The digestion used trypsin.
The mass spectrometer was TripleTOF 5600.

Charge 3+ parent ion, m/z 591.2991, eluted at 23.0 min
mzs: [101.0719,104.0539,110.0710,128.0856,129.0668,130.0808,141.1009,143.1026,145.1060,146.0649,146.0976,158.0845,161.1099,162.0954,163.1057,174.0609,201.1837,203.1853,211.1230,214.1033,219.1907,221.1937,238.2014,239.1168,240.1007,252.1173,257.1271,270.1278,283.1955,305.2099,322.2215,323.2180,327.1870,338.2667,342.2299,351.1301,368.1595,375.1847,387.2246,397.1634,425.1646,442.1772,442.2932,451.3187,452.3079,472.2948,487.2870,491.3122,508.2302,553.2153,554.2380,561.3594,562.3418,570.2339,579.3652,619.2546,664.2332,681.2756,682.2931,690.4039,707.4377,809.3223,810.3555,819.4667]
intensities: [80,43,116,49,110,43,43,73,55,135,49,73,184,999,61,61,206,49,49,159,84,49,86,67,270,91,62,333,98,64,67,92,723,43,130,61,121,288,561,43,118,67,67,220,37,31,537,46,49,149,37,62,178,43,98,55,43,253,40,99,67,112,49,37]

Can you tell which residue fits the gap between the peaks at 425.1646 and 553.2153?
The residue matching the gap of 128.0507 is glutamine (Q), residue mass 128.0586.

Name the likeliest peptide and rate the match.
(+42.01)-MNHQQQQQQQK(+304.21) (99%)

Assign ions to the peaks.
mz,ion
451.32,y1 +K(+304.21)
579.37,y2 +Q
707.44,y3 +Q
174.06,b1 +(+42.01)-M
425.16,b3 +NH
553.22,b4 +Q
681.28,b5 +Q
809.32,b6 +Q
562.34,y2-17
690.40,y3-17
146.06,a1
397.16,a3
101.07,Imm-Q
104.05,Imm-M
110.07,Imm-H
305.21,intact tag

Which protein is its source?
Ubiquitin carboxyl-terminal hydrolase 7 (USP7, Q93009), residues 1 to 11.

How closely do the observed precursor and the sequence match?
The calculated m/z equals 591.2985; accordingly, the error equals +0.9 ppm.